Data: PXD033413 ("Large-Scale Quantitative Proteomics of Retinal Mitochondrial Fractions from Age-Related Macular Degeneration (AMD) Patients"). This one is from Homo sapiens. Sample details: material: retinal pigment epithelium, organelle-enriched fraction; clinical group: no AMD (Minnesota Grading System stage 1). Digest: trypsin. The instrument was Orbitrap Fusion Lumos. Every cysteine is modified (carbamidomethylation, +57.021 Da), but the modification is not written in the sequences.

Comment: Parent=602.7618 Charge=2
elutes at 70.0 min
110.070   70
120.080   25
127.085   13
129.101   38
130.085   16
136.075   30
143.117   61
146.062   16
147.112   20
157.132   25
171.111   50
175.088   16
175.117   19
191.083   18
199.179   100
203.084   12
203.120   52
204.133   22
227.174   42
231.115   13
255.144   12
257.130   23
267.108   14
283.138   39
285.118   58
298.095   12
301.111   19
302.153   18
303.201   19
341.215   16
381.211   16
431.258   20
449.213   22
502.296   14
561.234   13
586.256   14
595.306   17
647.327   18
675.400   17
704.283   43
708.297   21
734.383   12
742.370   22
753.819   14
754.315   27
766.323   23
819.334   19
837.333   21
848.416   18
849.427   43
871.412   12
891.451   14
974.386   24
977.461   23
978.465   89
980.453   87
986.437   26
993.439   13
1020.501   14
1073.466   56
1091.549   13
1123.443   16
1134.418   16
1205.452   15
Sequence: MSDEFVDSFK
ID confidence: fairly high
Molecular formula: C53H77N11O19S; Calculated mass: 1203.5118 Da; Error: -2.3 ppm; Share of listed intensity explained: 15%; Cleavages seen: 7 of 9; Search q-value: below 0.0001; Species: Homo sapiens; Measured neutral mass: 1203.509 Da; Residues whose order the peaks leave open: V6-D7, S8-F9
Peak assignments:
120.08 → imm(F)
129.10 → y1-H2O
130.09 → y1-NH3
147.11 → y1
191.08 → a2
381.21 → y3
595.31 → y5
742.37 → y6
871.41 → y7
986.44 → y8
1073.47 → y9
Likely co-fragmented peptide: LLENMTEVVR [z=2] - y1 175.12, b2 227.17, y4 502.30, y6 734.38, y7 848.42, y8 977.46